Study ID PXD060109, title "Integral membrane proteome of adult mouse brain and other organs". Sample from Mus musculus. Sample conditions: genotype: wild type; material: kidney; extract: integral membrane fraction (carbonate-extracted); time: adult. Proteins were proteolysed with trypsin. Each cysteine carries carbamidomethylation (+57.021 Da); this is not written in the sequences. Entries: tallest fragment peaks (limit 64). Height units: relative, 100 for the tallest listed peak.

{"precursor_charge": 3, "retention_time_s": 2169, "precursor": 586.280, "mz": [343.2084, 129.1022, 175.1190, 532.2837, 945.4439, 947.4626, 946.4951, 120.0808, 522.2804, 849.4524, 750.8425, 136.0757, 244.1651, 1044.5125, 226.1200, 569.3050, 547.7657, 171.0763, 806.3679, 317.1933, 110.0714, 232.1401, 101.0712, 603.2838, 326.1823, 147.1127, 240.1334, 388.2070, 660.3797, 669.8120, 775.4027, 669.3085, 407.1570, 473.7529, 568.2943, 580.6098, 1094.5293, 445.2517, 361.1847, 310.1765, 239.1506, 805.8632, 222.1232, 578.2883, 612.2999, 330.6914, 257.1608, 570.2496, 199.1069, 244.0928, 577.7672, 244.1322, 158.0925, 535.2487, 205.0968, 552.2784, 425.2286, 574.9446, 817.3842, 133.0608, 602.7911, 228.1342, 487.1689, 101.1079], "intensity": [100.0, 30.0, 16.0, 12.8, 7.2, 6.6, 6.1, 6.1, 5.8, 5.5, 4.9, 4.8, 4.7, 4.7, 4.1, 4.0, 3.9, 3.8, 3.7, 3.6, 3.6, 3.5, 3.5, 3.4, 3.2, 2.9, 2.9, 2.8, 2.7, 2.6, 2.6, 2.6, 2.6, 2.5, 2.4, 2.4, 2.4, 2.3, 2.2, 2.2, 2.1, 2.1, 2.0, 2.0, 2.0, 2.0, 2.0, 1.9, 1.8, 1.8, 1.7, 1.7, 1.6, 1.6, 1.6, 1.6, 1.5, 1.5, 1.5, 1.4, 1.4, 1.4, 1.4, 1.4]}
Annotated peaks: immonium Q 101.0712 | a1 101.1079 | b2-H2O++ 120.0808 | immonium Y 136.0757 | y1-NH3 158.0925 | y1 175.1190 | b2-H2O 239.1506 | b2-NH3 240.1334 | b2 257.1608 | y3 317.1933 | y6++ 330.6914 | y7++ 388.2070 | int(QYD) 407.1570 | y4 445.2517 | y5 532.2837 | b4 535.2487 | y10++ 547.7657 | parent-NH3+++ 580.6098 | y11-H2O++ 602.7911 | y11-NH3++ 603.2838 | y6 660.3797 | y12++ 669.3085 | y12++ M+1 669.8120 | y13++ 750.8425 | y7 775.4027 | y14-H2O++ 805.8632 | y14-H2O++ M+1 806.3679 | y9 947.4626 | y10 1094.5293
Possible identities: {"KQYDQFGDDKSQAAR": "99%"}
Intensity explained: 33%; From protein: DnaJ homolog subfamily B member 12 (Dnajb12, Q9QYI4); Protein positions: 169-183